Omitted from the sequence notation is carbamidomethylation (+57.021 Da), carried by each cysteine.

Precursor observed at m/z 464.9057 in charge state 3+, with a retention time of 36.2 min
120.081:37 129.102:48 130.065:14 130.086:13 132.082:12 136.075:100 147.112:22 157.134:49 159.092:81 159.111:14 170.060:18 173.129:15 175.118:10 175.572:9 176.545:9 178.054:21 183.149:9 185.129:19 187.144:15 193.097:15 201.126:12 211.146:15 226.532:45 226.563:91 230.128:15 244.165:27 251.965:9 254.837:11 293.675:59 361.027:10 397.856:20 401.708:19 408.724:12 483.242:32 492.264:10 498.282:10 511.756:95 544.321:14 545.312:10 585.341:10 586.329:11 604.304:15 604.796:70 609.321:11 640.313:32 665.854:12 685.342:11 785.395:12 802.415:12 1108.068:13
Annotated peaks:
* 136.075 = imm Y
* 157.134 = a2
* 159.092 = imm W
* 175.118 = y1
* 185.129 = b2
* 293.675 = y5++
* 401.708 = y7++
* 483.242 = y8++
* 498.282 = y4-NH3
* 511.756 = y9++
* 604.796 = y10++
* 640.313 = y11++
* 785.395 = y7-NH3
* 802.415 = y7
Rank 1: LAWGYTDASRPR
Confidence: firm, 99%
Calculated mass: 1391.6946 Da; Mass error: +0.5 ppm; Share of listed intensity explained: 48%; Bonds covered: 7 of 11; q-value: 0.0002; Protein: Protein transport protein SEC31 (FOMPIDRAFT_1021433, S8ESB8); Observed mass: 1391.695 Da; Residues the ladder does not order: T6-D7, A8-P11

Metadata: Species of origin: Fomitopsis pinicola. Digestion of the proteins employed trypsin. The experiment used Orbitrap Exploris 480 as its mass spectrometer.